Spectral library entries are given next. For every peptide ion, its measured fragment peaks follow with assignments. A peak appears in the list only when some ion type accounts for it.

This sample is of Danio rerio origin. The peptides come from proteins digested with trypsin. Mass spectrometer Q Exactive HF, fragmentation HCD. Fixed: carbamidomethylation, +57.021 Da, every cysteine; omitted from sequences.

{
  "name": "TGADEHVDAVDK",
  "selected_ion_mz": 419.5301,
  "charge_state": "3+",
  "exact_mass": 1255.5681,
  "mzs": [129.103,147.113,130.087,578.268,159.077,262.140,110.072,646.354,514.240,549.760,131.082,547.278,432.251,392.206,141.066,783.405,456.730,244.094,447.722],
  "intensities": [100,73,47,46,44,36,35,28,27,27,25,21,20,19,15,13,12,11,10],
  "ann": ["y1-H2O","y1","y1-NH3","y11²⁺","b2","y2","imm. H","y6","y9²⁺","y10²⁺","a2","y5","y4","y7²⁺","b2-H2O","y7","y8²⁺","internal GAD","y8-H2O²⁺"]
}
Probability correct: 0.99